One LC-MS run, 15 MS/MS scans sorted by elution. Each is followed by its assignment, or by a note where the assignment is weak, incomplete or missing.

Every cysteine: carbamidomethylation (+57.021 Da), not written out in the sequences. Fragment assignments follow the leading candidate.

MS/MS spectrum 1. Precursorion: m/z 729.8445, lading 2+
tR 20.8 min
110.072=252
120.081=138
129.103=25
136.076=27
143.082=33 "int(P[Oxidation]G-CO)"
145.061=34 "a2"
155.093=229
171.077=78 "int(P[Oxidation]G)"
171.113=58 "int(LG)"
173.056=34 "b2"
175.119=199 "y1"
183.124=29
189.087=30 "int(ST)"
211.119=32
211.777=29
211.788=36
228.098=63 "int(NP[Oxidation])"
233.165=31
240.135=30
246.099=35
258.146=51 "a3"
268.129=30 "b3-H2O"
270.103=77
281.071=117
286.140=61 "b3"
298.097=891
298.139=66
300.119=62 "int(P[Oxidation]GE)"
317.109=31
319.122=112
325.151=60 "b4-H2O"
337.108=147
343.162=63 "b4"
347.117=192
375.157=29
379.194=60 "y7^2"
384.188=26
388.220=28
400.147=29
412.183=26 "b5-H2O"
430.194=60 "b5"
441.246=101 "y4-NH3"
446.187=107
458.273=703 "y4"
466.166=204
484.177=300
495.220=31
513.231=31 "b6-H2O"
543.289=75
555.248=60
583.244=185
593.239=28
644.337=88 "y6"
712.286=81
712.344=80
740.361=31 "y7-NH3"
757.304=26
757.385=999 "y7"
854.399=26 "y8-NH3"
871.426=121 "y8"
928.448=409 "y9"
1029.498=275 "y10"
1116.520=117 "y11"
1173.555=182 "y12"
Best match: GDLGSTGNP[Oxidation]GEP[Oxidation]GLR
Estimated probability: 0.75
Runners-up: nothing close

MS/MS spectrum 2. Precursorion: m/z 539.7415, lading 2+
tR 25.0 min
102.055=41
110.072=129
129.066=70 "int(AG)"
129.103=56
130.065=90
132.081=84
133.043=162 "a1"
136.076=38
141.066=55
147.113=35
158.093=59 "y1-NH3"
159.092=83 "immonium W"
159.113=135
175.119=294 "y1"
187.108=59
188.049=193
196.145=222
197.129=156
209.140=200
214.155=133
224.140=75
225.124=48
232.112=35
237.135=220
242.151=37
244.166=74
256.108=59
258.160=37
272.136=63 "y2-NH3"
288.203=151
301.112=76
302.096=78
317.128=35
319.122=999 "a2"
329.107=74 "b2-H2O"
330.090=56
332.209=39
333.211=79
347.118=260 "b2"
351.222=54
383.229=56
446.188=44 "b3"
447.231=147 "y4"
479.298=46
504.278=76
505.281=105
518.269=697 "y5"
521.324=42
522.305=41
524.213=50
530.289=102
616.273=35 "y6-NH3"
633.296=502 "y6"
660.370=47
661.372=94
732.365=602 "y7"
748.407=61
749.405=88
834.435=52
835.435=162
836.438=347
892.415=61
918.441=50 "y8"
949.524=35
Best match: CWVDAGTNR
Estimated probability: 0.99
Runners-up: nothing close
Chemical formula: C44H67N15O15S; Bond coverage: 6 of 8; Cleavage: one end was not made by the enzyme

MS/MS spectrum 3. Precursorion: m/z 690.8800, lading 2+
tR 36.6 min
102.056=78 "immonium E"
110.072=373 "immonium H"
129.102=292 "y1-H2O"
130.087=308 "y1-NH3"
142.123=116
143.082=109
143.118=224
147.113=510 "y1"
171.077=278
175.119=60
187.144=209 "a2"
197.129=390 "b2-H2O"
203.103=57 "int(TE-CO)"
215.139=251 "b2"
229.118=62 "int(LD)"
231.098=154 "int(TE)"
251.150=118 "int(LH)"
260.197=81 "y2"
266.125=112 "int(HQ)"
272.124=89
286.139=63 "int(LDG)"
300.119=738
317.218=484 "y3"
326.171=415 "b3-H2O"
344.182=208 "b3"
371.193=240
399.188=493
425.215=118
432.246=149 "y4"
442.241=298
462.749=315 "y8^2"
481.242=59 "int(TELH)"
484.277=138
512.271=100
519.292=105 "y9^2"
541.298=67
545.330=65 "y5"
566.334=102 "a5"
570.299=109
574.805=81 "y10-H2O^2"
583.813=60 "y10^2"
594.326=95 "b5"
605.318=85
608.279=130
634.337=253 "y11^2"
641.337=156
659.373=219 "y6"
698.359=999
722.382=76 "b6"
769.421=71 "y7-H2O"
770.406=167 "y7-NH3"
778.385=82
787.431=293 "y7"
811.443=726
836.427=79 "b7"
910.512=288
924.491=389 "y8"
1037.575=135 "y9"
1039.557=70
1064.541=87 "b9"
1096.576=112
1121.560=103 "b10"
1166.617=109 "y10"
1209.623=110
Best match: ITELHQNLDGLK
Estimated probability: 0.99
Runners-up: nothing close
Chemical formula: C60H101N17O20; Bond coverage: 11 of 11; Cleavage: one end was not made by the enzyme

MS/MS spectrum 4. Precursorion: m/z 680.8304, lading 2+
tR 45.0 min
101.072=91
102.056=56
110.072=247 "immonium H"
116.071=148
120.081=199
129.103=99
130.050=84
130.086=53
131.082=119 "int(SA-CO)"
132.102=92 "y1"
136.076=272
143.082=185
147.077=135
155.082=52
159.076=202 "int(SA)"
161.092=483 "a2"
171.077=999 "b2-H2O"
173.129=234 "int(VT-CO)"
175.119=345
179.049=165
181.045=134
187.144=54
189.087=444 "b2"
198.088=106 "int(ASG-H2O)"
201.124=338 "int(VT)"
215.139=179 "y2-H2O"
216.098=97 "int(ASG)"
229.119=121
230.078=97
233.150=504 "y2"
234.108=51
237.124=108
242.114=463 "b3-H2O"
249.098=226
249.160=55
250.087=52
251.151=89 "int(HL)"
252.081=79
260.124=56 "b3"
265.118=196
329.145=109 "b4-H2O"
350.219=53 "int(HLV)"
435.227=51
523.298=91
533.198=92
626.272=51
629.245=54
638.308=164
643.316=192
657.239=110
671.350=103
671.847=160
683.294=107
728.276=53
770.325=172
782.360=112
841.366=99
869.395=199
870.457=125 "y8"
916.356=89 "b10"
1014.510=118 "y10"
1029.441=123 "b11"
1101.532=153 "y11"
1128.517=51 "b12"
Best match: TSASGSCGAHLVTL
Estimated probability: 0.99
Runners-up: nothing close
Chemical formula: C55H93N17O21S; Bond coverage: 8 of 13; Cleavage: one end was not made by the enzyme

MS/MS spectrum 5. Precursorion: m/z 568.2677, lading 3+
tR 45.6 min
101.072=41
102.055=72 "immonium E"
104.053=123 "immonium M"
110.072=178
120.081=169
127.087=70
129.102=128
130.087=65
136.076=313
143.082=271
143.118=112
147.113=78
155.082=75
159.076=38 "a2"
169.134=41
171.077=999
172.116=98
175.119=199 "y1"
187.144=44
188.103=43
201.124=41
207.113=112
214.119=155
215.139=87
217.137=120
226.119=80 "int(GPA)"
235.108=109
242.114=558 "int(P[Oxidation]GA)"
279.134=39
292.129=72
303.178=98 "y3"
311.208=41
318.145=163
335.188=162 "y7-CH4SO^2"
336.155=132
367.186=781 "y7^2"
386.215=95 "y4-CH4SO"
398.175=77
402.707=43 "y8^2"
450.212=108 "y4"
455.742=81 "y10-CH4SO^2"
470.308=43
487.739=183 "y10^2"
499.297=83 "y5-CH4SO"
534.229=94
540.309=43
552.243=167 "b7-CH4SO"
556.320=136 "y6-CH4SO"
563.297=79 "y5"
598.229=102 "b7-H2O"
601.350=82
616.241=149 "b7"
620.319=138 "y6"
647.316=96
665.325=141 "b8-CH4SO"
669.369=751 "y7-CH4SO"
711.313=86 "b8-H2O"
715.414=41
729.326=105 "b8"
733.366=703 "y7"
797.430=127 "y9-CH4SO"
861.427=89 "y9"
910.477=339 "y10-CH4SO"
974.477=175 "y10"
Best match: GEM[Oxidation]GPAGIP[Oxidation]GAP[Oxidation]GLM[Oxidation]GAR
Estimated probability: 0.45
Runners-up: GEMGP[Oxidation]AGIP[Oxidation]GAP[Oxidation]GLM[Oxidation]GAR [0.30]
Localization is not certain.

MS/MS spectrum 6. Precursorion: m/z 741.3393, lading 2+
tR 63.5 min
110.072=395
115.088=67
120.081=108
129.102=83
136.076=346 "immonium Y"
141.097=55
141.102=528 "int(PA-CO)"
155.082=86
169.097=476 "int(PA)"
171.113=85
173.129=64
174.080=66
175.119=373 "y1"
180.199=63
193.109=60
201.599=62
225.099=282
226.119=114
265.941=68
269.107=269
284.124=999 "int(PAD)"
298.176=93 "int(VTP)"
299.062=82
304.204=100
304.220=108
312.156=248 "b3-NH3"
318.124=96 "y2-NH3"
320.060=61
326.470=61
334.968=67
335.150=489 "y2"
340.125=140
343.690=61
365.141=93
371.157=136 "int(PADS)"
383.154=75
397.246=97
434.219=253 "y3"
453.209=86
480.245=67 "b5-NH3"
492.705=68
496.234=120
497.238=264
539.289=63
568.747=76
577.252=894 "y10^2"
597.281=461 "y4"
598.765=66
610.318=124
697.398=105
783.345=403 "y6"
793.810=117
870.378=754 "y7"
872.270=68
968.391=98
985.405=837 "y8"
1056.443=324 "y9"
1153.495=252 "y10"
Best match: QVTPADSGEYVCR
Estimated probability: 0.99
Runners-up: nothing close
Chemical formula: C61H96N18O23S; Bond coverage: 9 of 12; Cleavage: one end was not made by the enzyme

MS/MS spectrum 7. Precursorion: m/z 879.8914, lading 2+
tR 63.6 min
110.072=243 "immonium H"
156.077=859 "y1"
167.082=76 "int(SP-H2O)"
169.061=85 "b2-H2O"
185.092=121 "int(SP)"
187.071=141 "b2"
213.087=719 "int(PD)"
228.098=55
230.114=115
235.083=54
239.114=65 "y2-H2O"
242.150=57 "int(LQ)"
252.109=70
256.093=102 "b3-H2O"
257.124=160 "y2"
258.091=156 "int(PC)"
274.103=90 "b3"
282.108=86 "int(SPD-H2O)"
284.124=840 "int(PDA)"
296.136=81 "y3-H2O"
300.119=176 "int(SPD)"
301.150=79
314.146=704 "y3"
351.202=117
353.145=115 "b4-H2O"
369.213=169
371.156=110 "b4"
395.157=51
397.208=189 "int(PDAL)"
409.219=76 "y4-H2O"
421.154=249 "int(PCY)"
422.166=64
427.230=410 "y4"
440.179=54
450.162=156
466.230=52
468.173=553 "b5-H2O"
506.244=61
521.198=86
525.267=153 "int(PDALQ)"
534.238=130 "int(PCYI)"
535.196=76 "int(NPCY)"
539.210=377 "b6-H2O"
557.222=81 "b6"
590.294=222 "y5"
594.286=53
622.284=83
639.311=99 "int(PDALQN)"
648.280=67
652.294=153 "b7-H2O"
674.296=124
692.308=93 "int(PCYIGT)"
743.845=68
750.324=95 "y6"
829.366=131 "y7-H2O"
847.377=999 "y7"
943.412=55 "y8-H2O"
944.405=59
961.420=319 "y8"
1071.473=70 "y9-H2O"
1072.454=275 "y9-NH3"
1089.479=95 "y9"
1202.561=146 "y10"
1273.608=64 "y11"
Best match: EGSPDALQNPCYIGTH
Estimated probability: 0.99
Runners-up: nothing close
Chemical formula: C74H111N21O27S; Bond coverage: 14 of 15; Cleavage: one end was not made by the enzyme

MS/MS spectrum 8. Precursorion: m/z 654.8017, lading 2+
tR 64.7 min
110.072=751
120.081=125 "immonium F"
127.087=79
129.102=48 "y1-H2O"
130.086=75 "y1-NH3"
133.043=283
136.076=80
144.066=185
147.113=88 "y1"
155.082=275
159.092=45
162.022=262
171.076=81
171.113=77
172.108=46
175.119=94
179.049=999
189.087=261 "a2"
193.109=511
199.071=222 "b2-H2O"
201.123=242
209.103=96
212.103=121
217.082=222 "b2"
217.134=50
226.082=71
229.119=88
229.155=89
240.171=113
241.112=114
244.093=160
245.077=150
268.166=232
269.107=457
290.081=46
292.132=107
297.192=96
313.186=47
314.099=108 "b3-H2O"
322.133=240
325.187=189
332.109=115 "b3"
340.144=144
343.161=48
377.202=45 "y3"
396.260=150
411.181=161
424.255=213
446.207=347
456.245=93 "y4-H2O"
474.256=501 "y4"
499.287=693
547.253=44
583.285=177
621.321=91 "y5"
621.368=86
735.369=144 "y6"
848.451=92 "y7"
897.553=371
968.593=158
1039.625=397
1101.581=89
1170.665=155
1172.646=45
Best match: DTDELNFPTEK
Estimated probability: 0.99
Runners-up: nothing close
Chemical formula: C56H85N13O23; Bond coverage: 8 of 10; Cleavage: one end was not made by the enzyme

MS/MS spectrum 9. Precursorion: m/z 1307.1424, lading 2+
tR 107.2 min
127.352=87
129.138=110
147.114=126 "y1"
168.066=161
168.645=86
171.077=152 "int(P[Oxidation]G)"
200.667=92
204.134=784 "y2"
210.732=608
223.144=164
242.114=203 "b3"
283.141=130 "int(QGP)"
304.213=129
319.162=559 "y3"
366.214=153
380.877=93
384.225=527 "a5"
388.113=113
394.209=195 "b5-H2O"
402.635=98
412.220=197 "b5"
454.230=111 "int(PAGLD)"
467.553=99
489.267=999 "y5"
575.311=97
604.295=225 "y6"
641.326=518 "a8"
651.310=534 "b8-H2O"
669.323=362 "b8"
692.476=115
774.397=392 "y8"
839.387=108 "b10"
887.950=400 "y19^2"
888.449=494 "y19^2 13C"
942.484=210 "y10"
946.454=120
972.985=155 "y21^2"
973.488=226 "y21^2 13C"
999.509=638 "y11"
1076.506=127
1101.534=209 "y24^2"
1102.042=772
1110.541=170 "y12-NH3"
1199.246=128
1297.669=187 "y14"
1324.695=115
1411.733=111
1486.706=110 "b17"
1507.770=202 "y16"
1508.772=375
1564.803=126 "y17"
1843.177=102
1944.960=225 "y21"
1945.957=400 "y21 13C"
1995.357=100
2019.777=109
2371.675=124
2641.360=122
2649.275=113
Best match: GPSGLP[Oxidation]GSP[Oxidation]GPP[Oxidation]GPP[Oxidation]GIQGPAGLDGLDGK
Estimated probability: 0.65
Runners-up: nothing close

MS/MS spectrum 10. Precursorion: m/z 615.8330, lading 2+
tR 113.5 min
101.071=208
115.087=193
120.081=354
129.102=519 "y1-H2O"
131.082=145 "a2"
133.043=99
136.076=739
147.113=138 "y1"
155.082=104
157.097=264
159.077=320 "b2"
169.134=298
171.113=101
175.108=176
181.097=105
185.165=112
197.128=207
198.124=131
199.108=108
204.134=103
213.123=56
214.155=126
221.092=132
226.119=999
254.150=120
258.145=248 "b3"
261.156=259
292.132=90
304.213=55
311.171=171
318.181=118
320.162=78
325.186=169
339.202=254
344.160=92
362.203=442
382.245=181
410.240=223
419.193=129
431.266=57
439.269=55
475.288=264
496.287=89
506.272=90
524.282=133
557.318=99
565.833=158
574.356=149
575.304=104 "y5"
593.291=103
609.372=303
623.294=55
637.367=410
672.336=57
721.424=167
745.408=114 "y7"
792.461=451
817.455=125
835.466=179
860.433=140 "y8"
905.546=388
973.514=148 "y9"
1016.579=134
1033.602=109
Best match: SAVLDGILDEAK
Estimated probability: 0.85
Runners-up: nothing close
Chemical formula: C53H91N13O20; Bond coverage: 6 of 11; Cleavage: one end was not made by the enzyme

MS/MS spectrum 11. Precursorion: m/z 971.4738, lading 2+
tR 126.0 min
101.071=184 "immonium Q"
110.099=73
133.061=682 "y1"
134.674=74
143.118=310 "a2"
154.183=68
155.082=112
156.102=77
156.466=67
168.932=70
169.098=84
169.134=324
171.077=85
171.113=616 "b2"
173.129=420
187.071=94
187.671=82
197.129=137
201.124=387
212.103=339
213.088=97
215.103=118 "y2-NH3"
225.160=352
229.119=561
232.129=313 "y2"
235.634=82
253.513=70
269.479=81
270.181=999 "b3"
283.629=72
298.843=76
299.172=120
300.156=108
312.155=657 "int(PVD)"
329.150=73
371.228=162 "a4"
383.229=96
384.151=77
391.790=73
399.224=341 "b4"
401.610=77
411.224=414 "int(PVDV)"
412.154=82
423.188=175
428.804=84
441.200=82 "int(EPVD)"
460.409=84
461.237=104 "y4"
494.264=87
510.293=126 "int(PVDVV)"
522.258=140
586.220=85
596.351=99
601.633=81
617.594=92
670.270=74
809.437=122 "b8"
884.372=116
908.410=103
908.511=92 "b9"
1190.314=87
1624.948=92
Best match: GLVEPVDVVDNADGTQTVN
Estimated probability: 0.90
Runners-up: nothing close
Chemical formula: C81H132N22O33; Bond coverage: 8 of 18; Cleavage: one end was not made by the enzyme

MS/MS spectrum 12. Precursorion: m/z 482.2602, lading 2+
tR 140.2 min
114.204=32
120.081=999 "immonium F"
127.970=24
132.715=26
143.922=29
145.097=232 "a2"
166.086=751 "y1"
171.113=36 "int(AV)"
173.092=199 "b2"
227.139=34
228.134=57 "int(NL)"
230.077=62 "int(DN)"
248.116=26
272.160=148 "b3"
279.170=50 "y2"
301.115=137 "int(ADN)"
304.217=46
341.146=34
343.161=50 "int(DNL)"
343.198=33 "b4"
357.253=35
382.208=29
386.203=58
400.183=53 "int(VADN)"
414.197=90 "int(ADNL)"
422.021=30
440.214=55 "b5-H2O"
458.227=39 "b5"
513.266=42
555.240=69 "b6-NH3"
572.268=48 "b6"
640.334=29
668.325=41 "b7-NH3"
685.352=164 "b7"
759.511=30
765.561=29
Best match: TAVADNLLF
Estimated probability: 0.99
Runners-up: nothing close
Chemical formula: C44H70N10O14; Bond coverage: 7 of 8; Cleavage: one end was not made by the enzyme

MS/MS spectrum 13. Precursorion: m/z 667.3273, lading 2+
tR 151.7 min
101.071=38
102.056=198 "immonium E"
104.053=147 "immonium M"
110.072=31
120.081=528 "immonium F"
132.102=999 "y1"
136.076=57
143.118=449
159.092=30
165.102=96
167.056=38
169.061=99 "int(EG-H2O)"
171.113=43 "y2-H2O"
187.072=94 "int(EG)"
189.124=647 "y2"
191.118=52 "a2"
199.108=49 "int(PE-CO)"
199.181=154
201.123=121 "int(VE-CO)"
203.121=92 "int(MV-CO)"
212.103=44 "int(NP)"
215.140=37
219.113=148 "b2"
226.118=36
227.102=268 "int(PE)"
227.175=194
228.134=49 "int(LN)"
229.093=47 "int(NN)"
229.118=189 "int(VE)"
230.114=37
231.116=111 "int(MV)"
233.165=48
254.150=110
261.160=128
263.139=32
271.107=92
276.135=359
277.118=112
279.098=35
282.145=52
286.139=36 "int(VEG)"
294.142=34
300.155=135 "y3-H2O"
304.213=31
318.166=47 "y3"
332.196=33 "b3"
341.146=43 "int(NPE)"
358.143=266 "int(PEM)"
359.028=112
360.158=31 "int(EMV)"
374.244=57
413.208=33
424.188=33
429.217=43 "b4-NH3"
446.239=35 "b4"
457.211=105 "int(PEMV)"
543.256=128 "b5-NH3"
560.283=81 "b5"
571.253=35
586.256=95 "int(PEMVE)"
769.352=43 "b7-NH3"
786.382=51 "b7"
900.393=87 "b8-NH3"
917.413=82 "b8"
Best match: FALNNPEMVEGL
Estimated probability: 0.99
Runners-up: nothing close
Chemical formula: C59H92N14O19S; Bond coverage: 9 of 11; Cleavage: one end was not made by the enzyme

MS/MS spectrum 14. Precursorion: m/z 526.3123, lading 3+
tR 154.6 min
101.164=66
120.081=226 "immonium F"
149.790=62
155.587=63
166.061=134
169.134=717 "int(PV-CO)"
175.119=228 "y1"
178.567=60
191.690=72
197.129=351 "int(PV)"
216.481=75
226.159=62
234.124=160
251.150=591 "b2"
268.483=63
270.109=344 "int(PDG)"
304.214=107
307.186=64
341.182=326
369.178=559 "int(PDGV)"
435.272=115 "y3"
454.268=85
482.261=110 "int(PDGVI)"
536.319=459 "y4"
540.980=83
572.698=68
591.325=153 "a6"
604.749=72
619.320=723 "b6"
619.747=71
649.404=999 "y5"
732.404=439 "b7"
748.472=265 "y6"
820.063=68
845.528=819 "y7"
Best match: IHPDGVIPVLTFLR
Estimated probability: 0.99
Runners-up: nothing close
Chemical formula: C75H121N19O18; Bond coverage: 8 of 13; Cleavage: one end was not made by the enzyme

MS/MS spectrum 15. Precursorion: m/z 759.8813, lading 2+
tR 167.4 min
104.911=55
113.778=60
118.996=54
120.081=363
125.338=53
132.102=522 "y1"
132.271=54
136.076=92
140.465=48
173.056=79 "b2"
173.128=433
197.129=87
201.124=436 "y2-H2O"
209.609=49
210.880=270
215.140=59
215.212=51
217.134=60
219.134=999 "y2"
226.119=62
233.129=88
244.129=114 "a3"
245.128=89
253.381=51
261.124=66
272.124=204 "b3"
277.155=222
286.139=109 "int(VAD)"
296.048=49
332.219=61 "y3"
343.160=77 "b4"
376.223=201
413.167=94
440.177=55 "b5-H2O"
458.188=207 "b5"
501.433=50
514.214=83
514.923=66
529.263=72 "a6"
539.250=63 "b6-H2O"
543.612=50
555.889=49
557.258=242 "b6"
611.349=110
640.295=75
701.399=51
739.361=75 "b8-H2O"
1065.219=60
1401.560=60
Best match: DGVADVSIEDSVISL
Estimated probability: 0.99
Runners-up: nothing close
Chemical formula: C64H107N15O27; Bond coverage: 8 of 14; Cleavage: one end was not made by the enzyme

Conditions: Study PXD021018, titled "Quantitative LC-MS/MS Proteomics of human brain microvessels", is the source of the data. The specimen is from Homo sapiens. The sample: material: brain microvessels; extract: tryptic peptides (FASP). The protein sample was treated with trypsin for digestion. The instrument was Q Exactive HF, and the fragmentation method was HCD.